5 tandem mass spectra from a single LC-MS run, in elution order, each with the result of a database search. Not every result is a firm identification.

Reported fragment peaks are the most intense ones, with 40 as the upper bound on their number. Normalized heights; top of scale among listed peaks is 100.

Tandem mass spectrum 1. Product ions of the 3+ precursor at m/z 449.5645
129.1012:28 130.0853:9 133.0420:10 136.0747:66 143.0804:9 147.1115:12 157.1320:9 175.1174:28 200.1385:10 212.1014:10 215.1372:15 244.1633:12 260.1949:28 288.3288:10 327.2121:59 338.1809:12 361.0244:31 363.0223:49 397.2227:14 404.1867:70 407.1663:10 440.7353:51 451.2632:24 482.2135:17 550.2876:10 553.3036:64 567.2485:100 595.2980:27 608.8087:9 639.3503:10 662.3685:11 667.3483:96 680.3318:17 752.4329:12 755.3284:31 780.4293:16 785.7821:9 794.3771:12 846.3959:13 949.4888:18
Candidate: (+57.02)-RLPENLYNDR (confidence 65%)
Matched peaks:
* 175.12 = y1+
* 404.19 = y3+
* 567.25 = y4+
* 680.33 = y5+
* 794.38 = y6+
* 327.21 = b2+
* 553.30 = b4+
* 667.35 = b5+
* 780.43 = b6+
* 639.35 = a5+
* 752.43 = a6+
* 136.07 = imm(Y)

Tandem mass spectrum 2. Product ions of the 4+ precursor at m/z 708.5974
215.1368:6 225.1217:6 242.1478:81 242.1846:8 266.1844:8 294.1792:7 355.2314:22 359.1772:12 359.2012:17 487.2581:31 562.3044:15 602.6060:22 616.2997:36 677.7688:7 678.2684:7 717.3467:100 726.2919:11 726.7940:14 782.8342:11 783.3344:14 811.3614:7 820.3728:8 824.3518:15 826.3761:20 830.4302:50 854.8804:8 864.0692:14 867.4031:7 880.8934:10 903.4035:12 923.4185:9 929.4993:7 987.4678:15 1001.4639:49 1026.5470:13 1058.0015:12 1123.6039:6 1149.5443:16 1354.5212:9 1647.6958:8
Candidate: IQIPEEYEGHHVM(+15.99)EPPVITEQSPR (confidence 75%); IQIP(+15.99)EEYEGHHVMEPPVITEQSPR (confidence 5%)
Localization is not certain.
Matched peaks (best match):
* 359.20 = y3+
* 487.26 = y4+
* 616.30 = y5+
* 717.35 = y6+
* 359.18 = y6++
* 830.43 = y7+
* 929.50 = y8+
* 1026.55 = y9+
* 1123.60 = y10+
* 562.30 = y10++
* 826.38 = y21+++
* 864.07 = y22+++
* 242.15 = b2+
* 355.23 = b3+
* 854.88 = b14++
* 903.40 = b15++
* 602.61 = b15+++
* 1001.46 = b17++
* 1058.00 = b18++
* 225.12 = b2-NH3+
* 215.14 = internal IT
* 294.18 = internal PPV

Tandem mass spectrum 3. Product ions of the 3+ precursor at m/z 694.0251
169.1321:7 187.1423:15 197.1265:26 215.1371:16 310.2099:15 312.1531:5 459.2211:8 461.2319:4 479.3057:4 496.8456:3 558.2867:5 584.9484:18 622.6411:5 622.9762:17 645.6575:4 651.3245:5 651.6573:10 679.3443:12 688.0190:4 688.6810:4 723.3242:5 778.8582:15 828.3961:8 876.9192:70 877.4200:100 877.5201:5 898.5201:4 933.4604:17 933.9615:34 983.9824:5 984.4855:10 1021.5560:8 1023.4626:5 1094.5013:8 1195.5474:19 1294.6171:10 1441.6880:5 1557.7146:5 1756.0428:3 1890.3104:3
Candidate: ITLPVDFVTADK(+57.02)FDENAK (confidence 40%); ITLPVDFVTAD(+57.02)KFDENAK (confidence 35%)
Localization is not certain.
Matched peaks (best match):
* 461.23 = y4+
* 723.32 = y6+
* 1023.46 = y8+
* 1094.50 = y9+
* 1195.55 = y10+
* 1294.62 = y11+
* 1441.69 = y12+
* 778.86 = y13++
* 828.40 = y14++
* 876.92 = y15++
* 584.95 = y15+++
* 933.46 = y16++
* 622.64 = y16+++
* 983.98 = y17++
* 215.14 = b2+
* 197.13 = b2-H2O+
* 310.21 = b3-H2O+
* 187.14 = a2+
* 688.02 = prec-H2O+++
* 312.15 = internal PVD
* 459.22 = internal PVDF
* 558.29 = internal PVDFV
* 877.42 = y15++ 13C
* 933.96 = y16++ 13C
* 984.49 = y17++ 13C

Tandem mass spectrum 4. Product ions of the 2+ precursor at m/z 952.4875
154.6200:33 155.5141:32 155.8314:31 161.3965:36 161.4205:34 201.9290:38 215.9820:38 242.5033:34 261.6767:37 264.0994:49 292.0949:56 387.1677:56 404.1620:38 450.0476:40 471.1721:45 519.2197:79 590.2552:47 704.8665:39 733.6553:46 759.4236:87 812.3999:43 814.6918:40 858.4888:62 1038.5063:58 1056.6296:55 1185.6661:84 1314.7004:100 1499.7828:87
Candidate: (+57.02)-M(+15.99)SINAEEVVVGDLVEVK (confidence 70%)
Matched peaks:
* 759.42 = y7+
* 858.49 = y8+
* 1056.63 = y10+
* 1185.67 = y11+
* 1314.70 = y12+
* 1499.78 = y14+
* 292.09 = b2+
* 519.22 = b4+
* 590.26 = b5+
* 387.17 = b3-H2O+
* 264.10 = a2+

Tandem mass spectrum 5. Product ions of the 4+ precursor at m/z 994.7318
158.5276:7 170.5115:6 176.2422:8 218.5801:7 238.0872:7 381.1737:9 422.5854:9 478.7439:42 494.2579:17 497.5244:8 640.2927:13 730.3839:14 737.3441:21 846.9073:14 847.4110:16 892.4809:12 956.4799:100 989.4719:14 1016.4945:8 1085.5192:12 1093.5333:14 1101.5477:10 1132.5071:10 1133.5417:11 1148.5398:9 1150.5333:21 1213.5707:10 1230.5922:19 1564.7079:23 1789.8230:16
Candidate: GLAEPGSFLDYPSTEPQPGPELPPGDGALEPETPM(+15.99)LPR via the M+1 peak (confidence 50%)
Matched peaks:
* 730.38 = y6+
* 956.48 = y8+
* 478.74 = y8++
* 1085.52 = y9+
* 846.91 = y16++
* 1016.49 = y19++
* 1093.53 = y21++
* 1150.53 = b11+
* 1564.71 = b15+
* 1789.82 = b17+
* 892.48 = y8-CH4SO+
* 1132.51 = b11-H2O+
* 381.17 = internal PGPE
* 494.26 = internal PGPEL
* 640.29 = internal PSTEPQ
* 847.41 = y16++ 13C

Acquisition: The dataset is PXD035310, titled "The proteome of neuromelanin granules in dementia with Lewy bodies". Derived from Homo sapiens. The protease used was trypsin. Precursors were fragmented using HCD; instrument: Orbitrap Fusion Lumos.